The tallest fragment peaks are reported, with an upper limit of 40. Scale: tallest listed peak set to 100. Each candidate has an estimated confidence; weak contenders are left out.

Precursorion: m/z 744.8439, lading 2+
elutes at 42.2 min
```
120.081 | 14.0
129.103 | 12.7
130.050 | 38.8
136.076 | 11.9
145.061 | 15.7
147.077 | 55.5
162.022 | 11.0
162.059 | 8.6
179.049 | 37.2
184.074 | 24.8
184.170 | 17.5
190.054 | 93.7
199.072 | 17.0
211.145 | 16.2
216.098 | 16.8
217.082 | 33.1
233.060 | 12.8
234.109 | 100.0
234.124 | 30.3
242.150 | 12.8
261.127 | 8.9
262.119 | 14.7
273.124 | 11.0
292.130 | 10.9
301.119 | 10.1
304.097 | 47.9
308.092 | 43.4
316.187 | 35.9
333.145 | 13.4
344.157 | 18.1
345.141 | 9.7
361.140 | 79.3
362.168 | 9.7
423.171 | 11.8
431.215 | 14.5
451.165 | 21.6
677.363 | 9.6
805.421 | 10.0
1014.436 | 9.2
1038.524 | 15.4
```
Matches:
1. [+42.0106]-M[+15.9949]NFSGKYQLQSQ: high, 99%
Mods: acetylation on the N-terminus and oxidation on M1 | Monoisotopic mass: 1487.6715 Da | Intensity explained: 61% | Bond coverage: 7 of 11 | Protein's organism: Mus musculus
What each peak is: 234.109 (y2), 190.054 (b1), 147.077 (y1), 304.097 (b2), 130.050 (y1-17), 217.082 (y2-17), 234.124 (internal NF-28), 451.165 (b3), 344.157 (y3-18), 216.098 (y2-18), 145.061 (internal SG), 1038.524 (y9), 262.119 (internal NF), 120.081 (imm F), 242.150 (internal QL), 136.076 (imm Y), 423.171 (a3), 292.130 (internal YQ), 362.168 (y3), 345.141 (y3-17), 1014.436 (b8), 162.059 (a1)

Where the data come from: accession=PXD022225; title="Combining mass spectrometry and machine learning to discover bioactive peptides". Organism of origin: Mus musculus. Recorded for this sample: material: liver; strain: C57BL/KS; genotype: Lepr db/+; health: lean control; time: age 15 weeks. Enzyme: none (no digestion step). Frag. method: HCD.